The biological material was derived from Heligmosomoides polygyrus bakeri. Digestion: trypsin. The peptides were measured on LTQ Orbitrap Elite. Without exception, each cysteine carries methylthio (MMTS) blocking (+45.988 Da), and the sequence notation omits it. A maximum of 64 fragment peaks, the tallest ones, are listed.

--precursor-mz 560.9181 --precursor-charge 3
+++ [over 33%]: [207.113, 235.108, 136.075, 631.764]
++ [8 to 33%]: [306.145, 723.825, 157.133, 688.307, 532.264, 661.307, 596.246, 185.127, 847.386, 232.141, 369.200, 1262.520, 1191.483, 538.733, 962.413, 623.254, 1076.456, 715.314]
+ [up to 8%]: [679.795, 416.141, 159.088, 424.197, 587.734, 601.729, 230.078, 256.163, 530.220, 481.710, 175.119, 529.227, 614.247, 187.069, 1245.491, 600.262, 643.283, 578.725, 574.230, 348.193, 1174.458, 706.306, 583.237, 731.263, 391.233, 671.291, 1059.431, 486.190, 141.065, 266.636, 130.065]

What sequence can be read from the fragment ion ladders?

With m/z 560.9181 and charge 3+, the precursor has a neutral mass of 1679.732 Da.

y ions in order from the C-terminus, measured from water plus a proton (19.018):
y1 175.119: +156.101 = R
y2 232.141: +57.022 = G
y3 369.200: +137.059 = H
y4 532.264: +163.064 = Y
y5 661.307: +129.043 = E
y6 847.386: +186.079 = W
y7 962.413: +115.027 = D
y8 1076.456: +114.043 = N
y9 1191.483: +115.027 = D
y10 1262.520: +71.037 = A
What is left from the last y ion to MH+: 418.22 = a gap (residues unknown)

b ions read from the N-terminal end; the starting point is a proton (1.007):
b2 235.108: +234.101 = a gap, perhaps A + Y, or F + S, or H + P
b3 306.145: +71.037 = A

The complement of y 1262.520 lies 113.08 from b 306.145: L/I

Result: [gap 234.101]ALADNDWEYHGR, incomplete where a mass is shown. L stands for leucine or isoleucine, which have the same mass.

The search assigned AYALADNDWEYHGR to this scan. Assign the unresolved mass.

234.101 Da is AY, whose residues add up to 234.100.
Calculated mass 1679.733 Da; observed 1679.732 Da.

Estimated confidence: 99%
Peak labels:
  207.113 a(2)
  235.108 b(2)
  136.075 immonium Y
  631.764 y(10)^2+
  306.145 b(3)
  723.825 y(12)^2+
  157.133 internal AL-CO
  688.307 y(11)^2+
  532.264 y(4)
  661.307 y(5)
  596.246 y(9)^2+
  185.127 internal AL
  847.386 y(6)
  232.141 y(2)
  369.200 y(3)
  1262.520 y(10)
  1191.483 y(9)
  538.733 y(8)^2+
  962.413 y(7)
  623.254 y(10)-NH3^2+
  1076.456 y(8)
  715.314 y(12)-NH3^2+
  679.795 y(11)-NH3^2+
  416.141 internal ADND
  424.197 y(6)^2+
  587.734 y(9)-NH3^2+
  230.078 internal DN
  530.220 y(8)-NH3^2+
  481.710 y(7)^2+
  175.119 y(1)
  1245.491 y(10)-NH3
  348.193 internal YAL
  1174.458 y(9)-NH3
  1059.431 y(8)-NH3
  266.636 y(4)^2+